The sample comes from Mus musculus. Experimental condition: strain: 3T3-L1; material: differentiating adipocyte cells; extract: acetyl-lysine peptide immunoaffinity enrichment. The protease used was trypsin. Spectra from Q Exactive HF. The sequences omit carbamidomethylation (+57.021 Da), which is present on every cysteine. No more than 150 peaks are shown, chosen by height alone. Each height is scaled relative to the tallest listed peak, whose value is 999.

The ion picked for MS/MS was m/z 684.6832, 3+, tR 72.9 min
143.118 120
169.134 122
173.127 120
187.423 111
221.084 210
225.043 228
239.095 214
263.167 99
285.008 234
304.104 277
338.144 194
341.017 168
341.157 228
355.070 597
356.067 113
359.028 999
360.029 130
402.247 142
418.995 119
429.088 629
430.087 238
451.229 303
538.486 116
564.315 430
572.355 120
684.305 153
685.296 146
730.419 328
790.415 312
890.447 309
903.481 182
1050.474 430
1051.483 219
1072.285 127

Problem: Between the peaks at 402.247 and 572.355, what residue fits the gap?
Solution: The peaks are 170.108 apart, matching lysine (K) with acetylation with residue mass 170.106.

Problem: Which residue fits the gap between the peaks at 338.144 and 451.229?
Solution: A gap of 113.085 fits leucine or isoleucine (L/I), residue mass 113.084.

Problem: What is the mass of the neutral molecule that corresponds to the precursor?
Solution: 2051.028 Da; that is (m/z − 1.00728) times 3.

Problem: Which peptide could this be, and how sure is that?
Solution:
- AHEILPELVCCSAK[+42.0106]NLR, 99%

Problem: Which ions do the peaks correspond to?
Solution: 402.247 [y3], 572.355 [y4], 730.419 [y6], 890.447 [y7], 1050.474 [y8], 338.144 [b3], 451.229 [b4], 564.315 [b5], 790.415 [b7], 903.481 [b8], 143.118 [Imm-K(ac)], 1051.483 [y8 13C]

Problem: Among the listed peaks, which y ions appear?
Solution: y3, y4, y6, y7 and y8.